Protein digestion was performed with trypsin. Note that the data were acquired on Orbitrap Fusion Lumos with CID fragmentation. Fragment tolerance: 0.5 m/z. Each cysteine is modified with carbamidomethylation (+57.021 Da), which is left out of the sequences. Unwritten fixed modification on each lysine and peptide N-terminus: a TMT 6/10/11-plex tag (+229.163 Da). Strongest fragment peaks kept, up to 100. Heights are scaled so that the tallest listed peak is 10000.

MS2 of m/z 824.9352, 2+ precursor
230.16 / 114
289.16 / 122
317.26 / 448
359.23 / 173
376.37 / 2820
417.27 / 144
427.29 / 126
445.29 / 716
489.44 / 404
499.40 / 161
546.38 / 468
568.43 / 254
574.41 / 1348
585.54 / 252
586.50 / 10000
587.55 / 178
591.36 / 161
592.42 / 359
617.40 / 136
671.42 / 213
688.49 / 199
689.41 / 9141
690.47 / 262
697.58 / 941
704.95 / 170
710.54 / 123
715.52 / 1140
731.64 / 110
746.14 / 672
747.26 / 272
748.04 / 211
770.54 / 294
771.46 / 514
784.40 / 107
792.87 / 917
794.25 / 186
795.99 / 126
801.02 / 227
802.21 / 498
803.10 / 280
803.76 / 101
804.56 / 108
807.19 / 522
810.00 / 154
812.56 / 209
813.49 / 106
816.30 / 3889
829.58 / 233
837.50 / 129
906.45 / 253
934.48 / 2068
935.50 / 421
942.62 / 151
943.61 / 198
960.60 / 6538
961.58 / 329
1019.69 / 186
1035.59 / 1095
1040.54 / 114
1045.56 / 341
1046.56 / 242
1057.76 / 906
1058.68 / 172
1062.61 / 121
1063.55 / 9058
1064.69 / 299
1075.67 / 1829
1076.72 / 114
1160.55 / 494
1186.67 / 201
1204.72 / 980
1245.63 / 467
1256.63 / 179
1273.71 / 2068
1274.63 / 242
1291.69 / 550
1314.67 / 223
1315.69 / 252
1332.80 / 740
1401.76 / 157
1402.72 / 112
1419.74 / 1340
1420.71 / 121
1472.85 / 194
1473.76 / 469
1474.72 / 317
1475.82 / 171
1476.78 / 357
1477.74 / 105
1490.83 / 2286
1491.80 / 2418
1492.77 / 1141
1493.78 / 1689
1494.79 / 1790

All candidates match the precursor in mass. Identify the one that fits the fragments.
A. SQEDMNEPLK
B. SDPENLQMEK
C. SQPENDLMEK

Option A.

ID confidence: very high
Peaks accounted for: y1 (376.37), y2 (489.44), y3 (586.50), y4 (715.52), y5 (829.58), y6 (960.60), y7 (1075.67), y8 (1204.72), y9 (1332.80), b1 (317.26), b2 (445.29), b3 (574.41), b4 (689.41), b6 (934.48), b7 (1063.55), b8 (1160.55), b9 (1273.71), y3-H2O (568.43), y4-H2O (697.58), y5-NH3 (812.56), y8-H2O (1186.67), y9-H2O (1314.67), y9-NH3 (1315.69), b4-H2O (671.42), b7-H2O (1045.56), a3 (546.38), a6 (906.45), a7 (1035.59), a9 (1245.63), p-H2O^2+ (816.30), y3 M+1 (587.55), b4 M+1 (690.47), y5-NH3 M+1 (813.49), b6 M+1 (935.50), y6 M+1 (961.58), b7 M+1 (1064.69), y7 M+1 (1076.72), b9 M+1 (1274.63)